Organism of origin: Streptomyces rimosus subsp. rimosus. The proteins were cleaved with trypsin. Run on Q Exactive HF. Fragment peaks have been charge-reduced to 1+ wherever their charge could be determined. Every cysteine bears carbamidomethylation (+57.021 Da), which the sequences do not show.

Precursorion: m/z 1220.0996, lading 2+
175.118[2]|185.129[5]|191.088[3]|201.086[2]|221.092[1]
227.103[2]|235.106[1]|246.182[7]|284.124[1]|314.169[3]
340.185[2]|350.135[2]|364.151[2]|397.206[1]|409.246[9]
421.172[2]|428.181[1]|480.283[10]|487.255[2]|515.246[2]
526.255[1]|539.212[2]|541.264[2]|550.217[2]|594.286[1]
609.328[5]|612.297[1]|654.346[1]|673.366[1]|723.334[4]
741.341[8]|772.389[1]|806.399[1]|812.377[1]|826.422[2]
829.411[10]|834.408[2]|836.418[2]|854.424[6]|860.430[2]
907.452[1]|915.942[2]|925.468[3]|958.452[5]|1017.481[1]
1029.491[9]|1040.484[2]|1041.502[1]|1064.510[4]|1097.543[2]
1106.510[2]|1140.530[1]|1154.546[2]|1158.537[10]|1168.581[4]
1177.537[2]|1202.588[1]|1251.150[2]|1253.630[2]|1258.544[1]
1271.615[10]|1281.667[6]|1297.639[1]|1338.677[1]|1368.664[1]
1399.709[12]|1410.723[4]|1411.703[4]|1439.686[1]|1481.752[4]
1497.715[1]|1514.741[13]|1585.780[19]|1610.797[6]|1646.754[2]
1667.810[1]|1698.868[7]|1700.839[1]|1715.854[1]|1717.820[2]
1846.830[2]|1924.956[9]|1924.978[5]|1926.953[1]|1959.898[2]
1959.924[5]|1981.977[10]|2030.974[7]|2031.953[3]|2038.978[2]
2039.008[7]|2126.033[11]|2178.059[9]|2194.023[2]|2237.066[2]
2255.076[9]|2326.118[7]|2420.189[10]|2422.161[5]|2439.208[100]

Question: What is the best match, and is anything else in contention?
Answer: IAESGGPELADKLEAEGYEAYVK
Reliability: very high, 99%

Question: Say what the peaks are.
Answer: 2439.208 = p; 1585.780 = y14; 1514.741 = y13; 1399.709 = y12; 2126.033 = y20; 1981.977 = y18; 1158.537 = y10; 829.411 = y7; 1271.615 = y11; 480.283 = y4; 1924.956 = y17; 1029.491 = y9; 409.246 = y3; 2255.076 = y21; 741.341 = b8; 2326.118 = y22; 246.182 = y2; 2039.008 = y19; 2030.974 = b20; 1698.868 = y15; 1610.797 = b16; 854.424 = b9; 1281.667 = b13; 958.452 = y8; 609.328 = y5; 1959.924 = b19; 185.129 = b2; 1481.752 = b15; 723.334 = b8-H2O; 1410.723 = b14; 1168.581 = b12; 925.468 = b10; 314.169 = b3; 1040.484 = b11; 2237.066 = y21-H2O; 227.103 = int. PE; 1154.546 = y22-H2O^2; 2194.023 = b21; 515.246 = b6; 201.086 = int. AE; 421.172 = int. AEGY; 364.151 = int. YEA; 836.418 = b9-H2O; 350.135 = int. EGY; 487.255 = a6; 915.942 = b18^2; 834.408 = b17^2; 340.185 = int. PEL; 526.255 = int. PELAD; 397.206 = int. GPEL; 612.297 = b7; 654.346 = int. PELADK; 284.124 = int. GPE; 812.377 = y7-NH3; 772.389 = y6; 221.092 = int. GY; 235.106 = int. AY; 1140.530 = y10-H2O; 907.452 = b10-H2O; 1667.810 = b17; 1497.715 = y13-NH3; 594.286 = b7-H2O

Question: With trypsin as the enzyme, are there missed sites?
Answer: missed=1; after K12.

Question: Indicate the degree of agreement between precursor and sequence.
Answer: m/z (calc) = 1220.0999; error = -0.3 ppm.

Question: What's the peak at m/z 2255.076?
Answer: The signal at m/z 2255.076 corresponds to y21, namely the last 21 residues (ESGGPELADKLEAEGYEAYVK), charge 1+.

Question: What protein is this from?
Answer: ABC transporter domain-containing protein (SRIMR7_31535, A0ABY3Z8R0), residues 227 to 249.